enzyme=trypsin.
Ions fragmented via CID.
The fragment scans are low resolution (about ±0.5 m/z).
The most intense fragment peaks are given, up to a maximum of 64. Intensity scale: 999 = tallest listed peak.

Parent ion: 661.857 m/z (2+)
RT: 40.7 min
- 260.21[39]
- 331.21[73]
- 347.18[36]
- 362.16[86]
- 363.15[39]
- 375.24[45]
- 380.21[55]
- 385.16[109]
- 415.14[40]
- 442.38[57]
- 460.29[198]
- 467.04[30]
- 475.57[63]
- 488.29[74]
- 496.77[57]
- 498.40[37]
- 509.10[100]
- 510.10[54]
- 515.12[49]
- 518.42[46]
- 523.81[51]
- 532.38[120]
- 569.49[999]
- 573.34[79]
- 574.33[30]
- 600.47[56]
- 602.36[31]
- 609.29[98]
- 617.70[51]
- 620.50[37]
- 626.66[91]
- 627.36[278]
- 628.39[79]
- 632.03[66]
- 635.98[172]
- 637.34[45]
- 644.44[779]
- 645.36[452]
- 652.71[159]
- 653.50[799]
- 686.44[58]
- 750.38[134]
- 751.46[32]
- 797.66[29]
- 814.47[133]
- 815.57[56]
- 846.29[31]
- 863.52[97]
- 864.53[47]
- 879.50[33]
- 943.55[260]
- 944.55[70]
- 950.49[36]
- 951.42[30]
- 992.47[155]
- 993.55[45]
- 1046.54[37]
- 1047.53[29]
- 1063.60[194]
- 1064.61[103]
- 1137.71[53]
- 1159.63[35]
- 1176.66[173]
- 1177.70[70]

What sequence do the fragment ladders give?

Neutral mass 1321.699 Da (precursor m/z 661.857, 2+).

y ladder from the C-terminus, baseline water + proton = 19.018:
y2 260.21: +241.19 = a gap (could be K/Q + L/I, in either order)
y3 331.21: +71.00 = A
y4 460.29: +129.08 = E
y5 573.34: +113.05 = L/I
y6 686.44: +113.10 = L/I
y7 814.47: +128.03 = K/Q
y8 943.55: +129.08 = E
y9 1137.71: +194.16 = H(+57.02)
Delta mass, final y ion to intact peptide (MH+): 185.00 = a gap (could be A + N, or G + K/Q, in either order)

b ions: N-terminus first, starting mass one proton (1.007):
b(n) 380.21: +379.20 = an unresolved gap
b(n) 509.10: +128.89 = E
b(n) 637.34: +128.24 = K/Q
b(n) 750.38: +113.04 = L/I
b(n) 863.52: +113.14 = L/I
b(n) 992.47: +128.95 = E
b(n) 1063.60: +71.13 = A
b(n) 1176.66: +113.06 = L/I
The whole peptide (MH+ - H2O) lies 128.04 above the last b ion, matching K/Q

From these steps alone: [gap 185.00]H(cam)E(K/Q)LLEAL(K/Q). Each L may be isoleucine.

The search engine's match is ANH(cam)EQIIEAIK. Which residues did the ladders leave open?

185.00 Da is AN, whose residues add up to 185.080.
Its calculated mass is 1321.699 Da, and the precursor gives 1321.699.

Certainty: very likely, 90%
Fragment annotation:
569.49  y9^2
943.55  y8
460.29  y4
1063.60  b9
1176.66  b10
652.71  parent-18^2
992.47  b8
750.38  b6
814.47  y7
532.38  b9^2
1064.61  b9+i
509.10  b4
609.29  a5
863.52  b7
626.66  y10^2
362.16  b3-18
573.34  y5
331.21  y3
944.55  y8+i
1177.70  b10+i
686.44  y6
815.57  y7+i
380.21  b3
1137.71  y9
864.53  b7+i
993.55  b8+i
637.34  b5
260.21  y2
1046.54  b9-17
1159.63  b10-17
751.46  b6+i
574.33  y5+i
1047.53  b9-17+i